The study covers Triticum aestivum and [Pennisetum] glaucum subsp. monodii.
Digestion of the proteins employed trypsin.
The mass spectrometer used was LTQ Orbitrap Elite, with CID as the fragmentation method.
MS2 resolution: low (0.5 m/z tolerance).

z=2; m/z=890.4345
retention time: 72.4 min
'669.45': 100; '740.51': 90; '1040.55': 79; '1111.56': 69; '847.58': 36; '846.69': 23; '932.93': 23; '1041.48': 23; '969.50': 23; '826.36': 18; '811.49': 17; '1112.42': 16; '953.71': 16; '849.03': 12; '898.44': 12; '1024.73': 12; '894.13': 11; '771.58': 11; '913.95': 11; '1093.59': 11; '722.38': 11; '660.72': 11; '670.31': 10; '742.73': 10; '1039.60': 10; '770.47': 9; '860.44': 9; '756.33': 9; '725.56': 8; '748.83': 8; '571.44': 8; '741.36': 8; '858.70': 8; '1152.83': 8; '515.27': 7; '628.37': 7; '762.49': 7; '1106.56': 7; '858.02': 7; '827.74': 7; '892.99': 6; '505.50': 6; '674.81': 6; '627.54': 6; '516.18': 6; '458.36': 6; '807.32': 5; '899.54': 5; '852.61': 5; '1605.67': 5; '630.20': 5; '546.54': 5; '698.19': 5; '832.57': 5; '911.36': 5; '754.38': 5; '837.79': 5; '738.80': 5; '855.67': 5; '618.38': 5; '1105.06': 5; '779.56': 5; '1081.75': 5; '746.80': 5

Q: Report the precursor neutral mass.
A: The calculation (m/z − 1.00728) × 2 returns 1778.854 Da.

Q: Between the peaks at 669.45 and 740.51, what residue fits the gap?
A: The spacing comes out at 71.06. That corresponds to alanine (A), residue mass 71.04.

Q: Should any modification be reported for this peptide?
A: Yes. The peptide carries the following: acetylation on the N-terminus.

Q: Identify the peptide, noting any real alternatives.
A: {"[Acetyl]-SSAGDPAGAAAAAAPNPSVR": 0.99}

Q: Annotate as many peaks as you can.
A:
458.36  y4
628.37  b7
669.45  y6
670.31  y6 isotope
722.38  y7-H2O
740.51  y7
741.36  y7 isotope
756.33  b9
811.49  y8
898.44  b11
899.54  b11 isotope
953.71  y10
969.50  b12
1024.73  y11
1040.55  b13
1041.48  b13 isotope
1093.59  b14-H2O
1111.56  b14
1112.42  b14 isotope
1152.83  y13

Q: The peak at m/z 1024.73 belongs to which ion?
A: The peak at m/z 1024.73 is assigned to y11, which represents the last 11 residues (AAAAAPNPSVR), charge 1+.